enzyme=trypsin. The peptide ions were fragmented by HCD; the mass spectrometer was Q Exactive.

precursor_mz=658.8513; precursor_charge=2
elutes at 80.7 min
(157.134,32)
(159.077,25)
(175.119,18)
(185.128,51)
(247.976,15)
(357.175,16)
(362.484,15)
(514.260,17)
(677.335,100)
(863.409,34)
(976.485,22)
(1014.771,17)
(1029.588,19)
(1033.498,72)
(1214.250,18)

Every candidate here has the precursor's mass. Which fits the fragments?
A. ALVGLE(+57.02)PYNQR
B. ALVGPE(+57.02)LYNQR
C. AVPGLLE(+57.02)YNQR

A

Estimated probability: 0.90
Peak labels:
157.134	a2
175.119	y1
185.128	b2
357.175	internal-GLE(+57.02)
677.335	y5
863.409	y6
976.485	y7
1033.498	y8